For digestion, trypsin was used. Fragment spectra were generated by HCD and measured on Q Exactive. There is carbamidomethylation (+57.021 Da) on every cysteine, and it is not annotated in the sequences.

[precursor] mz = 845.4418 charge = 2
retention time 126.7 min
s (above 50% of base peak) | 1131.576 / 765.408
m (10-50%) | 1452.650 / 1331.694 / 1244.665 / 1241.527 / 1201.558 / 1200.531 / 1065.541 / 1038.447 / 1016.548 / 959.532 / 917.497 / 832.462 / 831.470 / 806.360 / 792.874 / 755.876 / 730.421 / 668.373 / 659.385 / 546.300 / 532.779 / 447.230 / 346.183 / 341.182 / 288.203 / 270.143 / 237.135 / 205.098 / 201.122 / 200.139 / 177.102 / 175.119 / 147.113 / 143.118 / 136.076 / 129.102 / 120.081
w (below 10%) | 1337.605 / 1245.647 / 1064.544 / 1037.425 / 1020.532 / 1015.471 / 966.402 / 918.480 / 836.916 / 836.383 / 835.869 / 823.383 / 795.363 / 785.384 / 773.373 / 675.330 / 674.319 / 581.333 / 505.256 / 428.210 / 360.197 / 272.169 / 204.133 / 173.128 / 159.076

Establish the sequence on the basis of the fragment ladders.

In neutral form, the 2+ precursor at m/z 845.4418 has a mass of 1688.869 Da.

The y series goes from the C-terminus, and its starting value is water plus a proton (19.018):
y1 175.119: +156.101 = R
y ion 346.183: +171.064 = a gap that may be G + N (this step gives no order)
y ion 447.230: +101.047 = T
y ion 546.300: +99.070 = V
y ion 659.385: +113.085 = L/I
y ion 730.421: +71.036 = A
y ion 831.470: +101.049 = T
y ion 959.532: +128.062 = Q
y ion 1016.548: +57.016 = G
y ion 1131.576: +115.028 = D
y ion 1244.665: +113.089 = L/I
y ion 1331.694: +87.029 = S
Difference between MH+ and the last y ion: 358.18 = a gap, not read here

These singly charged ions give only part of the sequence: {358.18}SLDGQTALVT{171.064}R. Any L could be I.

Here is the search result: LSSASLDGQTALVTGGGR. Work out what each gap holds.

LSSA weighs 358.185, for the gap of 358.18.
GGG weighs 171.064, for the gap of 171.064.
Total: 1688.869 Da calculated, 1688.869 Da from the precursor.

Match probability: 0.99
Interpreted peaks: y1 = 175.119; y4 = 346.183; y5 = 447.230; y6 = 546.300; y7 = 659.385; y8 = 730.421; y9 = 831.470; y10 = 959.532; y11 = 1016.548; y12 = 1131.576; y13 = 1244.665; y14 = 1331.694; b2 = 201.122; b3-H2O = 270.143; b4-H2O = 341.182; b5-H2O = 428.210; a2 = 173.128